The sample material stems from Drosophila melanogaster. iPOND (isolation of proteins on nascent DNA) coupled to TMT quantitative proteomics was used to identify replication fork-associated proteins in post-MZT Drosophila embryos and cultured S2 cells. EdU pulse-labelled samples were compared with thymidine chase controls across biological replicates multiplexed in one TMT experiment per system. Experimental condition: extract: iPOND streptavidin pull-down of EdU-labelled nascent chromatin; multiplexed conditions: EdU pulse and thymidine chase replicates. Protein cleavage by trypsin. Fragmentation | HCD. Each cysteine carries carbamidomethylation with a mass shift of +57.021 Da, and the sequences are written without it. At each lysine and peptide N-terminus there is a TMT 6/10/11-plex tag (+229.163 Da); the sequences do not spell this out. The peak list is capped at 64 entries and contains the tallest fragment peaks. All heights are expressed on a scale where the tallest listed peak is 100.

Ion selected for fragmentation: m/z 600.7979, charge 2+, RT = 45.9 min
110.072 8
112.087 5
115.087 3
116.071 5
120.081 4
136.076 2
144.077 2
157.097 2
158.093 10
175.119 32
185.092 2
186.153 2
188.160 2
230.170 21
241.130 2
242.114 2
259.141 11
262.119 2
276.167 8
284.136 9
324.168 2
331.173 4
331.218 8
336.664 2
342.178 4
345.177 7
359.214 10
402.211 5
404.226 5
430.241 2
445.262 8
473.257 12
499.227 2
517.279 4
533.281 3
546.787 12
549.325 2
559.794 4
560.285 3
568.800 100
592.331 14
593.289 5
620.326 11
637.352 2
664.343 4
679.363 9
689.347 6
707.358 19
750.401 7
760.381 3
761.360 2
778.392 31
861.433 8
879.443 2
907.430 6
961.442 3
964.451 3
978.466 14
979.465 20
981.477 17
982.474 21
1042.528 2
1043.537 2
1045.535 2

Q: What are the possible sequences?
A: ENFSAM(ox)TR (prob. 99%)

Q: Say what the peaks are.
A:
- imm R-NH3, 112.087
- imm F, 120.081
- y1-NH3, 158.093
- y1, 175.119
- intact tag, 230.170
- y2-NH3, 259.141
- y2, 276.167
- a1, 331.218
- b1, 359.214
- y4-CH4SO, 430.241
- a2, 445.262
- b2, 473.257
- prec-CH4SO²⁺, 568.800
- a3, 592.331
- b3, 620.326
- y6-CH4SO, 664.343
- a4, 679.363
- b4-H2O, 689.347
- b4, 707.358
- a5, 750.401
- b5-H2O, 760.381
- b5, 778.392
- b6-CH4SO, 861.433

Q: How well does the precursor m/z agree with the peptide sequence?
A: Taking 600.7977 as the calculated m/z, the error equals +0.4 ppm.

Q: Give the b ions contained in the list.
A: b1, b2, b3, b4 and b5.

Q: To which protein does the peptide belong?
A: Malate dehydrogenase (Mdh1, Q8MQS7), residues 150 to 157.

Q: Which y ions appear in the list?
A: y1 and y2.